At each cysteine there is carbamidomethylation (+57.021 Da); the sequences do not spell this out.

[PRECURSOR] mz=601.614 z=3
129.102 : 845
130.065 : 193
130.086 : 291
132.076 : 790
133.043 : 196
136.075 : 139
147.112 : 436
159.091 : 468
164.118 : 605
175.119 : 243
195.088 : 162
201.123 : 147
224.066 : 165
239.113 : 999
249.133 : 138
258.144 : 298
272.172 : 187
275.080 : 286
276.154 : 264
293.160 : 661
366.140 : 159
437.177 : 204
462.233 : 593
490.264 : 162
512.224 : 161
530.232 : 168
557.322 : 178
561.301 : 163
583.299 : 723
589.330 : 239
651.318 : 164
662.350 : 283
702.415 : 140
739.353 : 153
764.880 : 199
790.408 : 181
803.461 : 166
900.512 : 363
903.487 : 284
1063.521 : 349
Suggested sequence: NCGAVTHCIQTVWEK (99%)
Elemental formula: C76H119N23O24S2 | Monoisotopic mass: 1801.8240 Da | Matched intensity: 44% | Bond coverage: 10 of 14 | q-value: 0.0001 | Observed mass: 1801.820 Da | Residues the ladder does not order: N1-C2, G3-V5, T6-H7
Annotation:
ion	m/z
y1-18	129.102
y1-17	130.086
immonium C(cam)	133.043
y1	147.112
immonium W	159.091
y2-18	258.144
b2	275.080
y2	276.154
y3	462.233
internal-THCI	512.224
y4	561.301
y10^2+	651.318
y5	662.350
y13^2+	764.880
y6	790.408
y7	903.487
y8	1063.521

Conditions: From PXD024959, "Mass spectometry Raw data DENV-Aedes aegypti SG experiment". Organisms in this study: Aedes aegypti and Dengue virus. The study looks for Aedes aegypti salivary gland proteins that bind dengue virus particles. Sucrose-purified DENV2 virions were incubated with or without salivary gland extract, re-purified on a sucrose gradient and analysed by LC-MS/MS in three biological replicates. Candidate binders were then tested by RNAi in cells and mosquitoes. The digestion used trypsin.